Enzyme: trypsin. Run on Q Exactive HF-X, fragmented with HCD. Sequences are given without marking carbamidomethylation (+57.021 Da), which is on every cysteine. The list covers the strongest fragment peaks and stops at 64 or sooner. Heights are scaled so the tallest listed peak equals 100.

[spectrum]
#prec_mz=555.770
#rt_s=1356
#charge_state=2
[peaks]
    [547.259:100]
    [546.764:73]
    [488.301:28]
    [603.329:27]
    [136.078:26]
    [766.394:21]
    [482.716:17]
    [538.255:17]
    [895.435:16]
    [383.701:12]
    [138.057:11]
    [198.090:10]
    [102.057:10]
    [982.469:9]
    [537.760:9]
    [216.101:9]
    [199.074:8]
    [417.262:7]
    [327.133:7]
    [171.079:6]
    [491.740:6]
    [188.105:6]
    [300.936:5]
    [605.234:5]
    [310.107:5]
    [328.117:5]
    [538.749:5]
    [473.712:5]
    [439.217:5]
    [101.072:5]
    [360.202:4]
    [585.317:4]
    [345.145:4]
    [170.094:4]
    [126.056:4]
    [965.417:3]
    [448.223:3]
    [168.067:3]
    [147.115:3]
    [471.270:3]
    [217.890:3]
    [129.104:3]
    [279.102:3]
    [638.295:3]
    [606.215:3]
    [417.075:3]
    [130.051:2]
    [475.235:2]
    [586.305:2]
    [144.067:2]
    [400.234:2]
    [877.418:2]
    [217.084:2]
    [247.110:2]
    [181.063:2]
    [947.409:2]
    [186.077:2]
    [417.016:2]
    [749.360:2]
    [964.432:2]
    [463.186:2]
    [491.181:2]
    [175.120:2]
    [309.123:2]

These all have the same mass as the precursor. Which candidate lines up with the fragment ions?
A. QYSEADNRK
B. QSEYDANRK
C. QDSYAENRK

B. Counting the matched b and y ions gives 6 for A, 13 for B and 5 for C.

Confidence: 0.99
Ions assigned:
- a1, 101.07
- E immonium, 102.06
- y1-H2O, 129.10
- Y immonium, 136.08
- y1, 147.12
- a2, 188.11
- b2-H2O, 198.09
- b2-NH3, 199.07
- b2, 216.10
- int. SE, 217.08
- int. YD, 279.10
- b3-H2O, 327.13
- b3-NH3, 328.12
- b3, 345.15
- y6^2, 383.70
- y3-NH3, 400.23
- y3, 417.26
- y7-H2O^2, 439.22
- y7^2, 448.22
- y4-NH3, 471.27
- b8-H2O^2, 473.71
- b8^2, 482.72
- y4, 488.30
- b4-NH3, 491.18
- y8^2, 491.74
- prec-H2O^2, 546.76
- prec-NH3^2, 547.26
- y5-H2O, 585.32
- y5-NH3, 586.31
- y5, 603.33
- b5-H2O, 605.23
- b5-NH3, 606.22
- y6, 766.39
- y7, 895.44
- b8, 964.43
- y8, 982.47